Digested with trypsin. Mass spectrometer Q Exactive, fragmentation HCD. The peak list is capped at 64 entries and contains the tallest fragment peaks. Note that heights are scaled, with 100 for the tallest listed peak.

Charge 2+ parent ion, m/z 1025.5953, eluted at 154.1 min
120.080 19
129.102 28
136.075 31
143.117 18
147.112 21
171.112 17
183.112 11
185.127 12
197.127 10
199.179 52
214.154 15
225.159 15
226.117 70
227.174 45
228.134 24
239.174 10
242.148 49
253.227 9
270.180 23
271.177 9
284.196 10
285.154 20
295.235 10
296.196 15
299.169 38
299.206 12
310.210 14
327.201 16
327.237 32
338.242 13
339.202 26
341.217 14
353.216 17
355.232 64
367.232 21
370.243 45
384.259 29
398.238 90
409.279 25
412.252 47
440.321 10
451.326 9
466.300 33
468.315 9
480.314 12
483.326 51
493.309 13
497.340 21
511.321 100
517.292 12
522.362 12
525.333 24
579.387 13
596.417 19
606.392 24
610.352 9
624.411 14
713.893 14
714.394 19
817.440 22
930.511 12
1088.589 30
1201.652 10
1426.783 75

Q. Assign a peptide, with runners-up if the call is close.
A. IIAGIGVPQISAISNVADALK
How sure: 99%

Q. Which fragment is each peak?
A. 147.112 is y1; 517.292 is y5; 817.440 is y8; 930.511 is y9; 1088.589 is y11; 1426.783 is y14; 713.893 is y14++; 227.174 is b2; 355.232 is b4; 468.315 is b5; 525.333 is b6; 624.411 is b7; 129.102 is y1-H2O; 606.392 is b7-H2O; 199.179 is a2; 327.237 is a4; 440.321 is a5; 497.340 is a6; 228.134 is int(GIG); 242.148 is int(IAG); 270.180 is int(IGV); 285.154 is int(NVA); 299.169 is int(AGIG); 327.201 is int(GIGV); 339.202 is int(PQI); 367.232 is int(IGVP); 610.352 is int(PQISAI); 714.394 is y14++ isotope

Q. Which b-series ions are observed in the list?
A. b2, b4, b5, b6 and b7.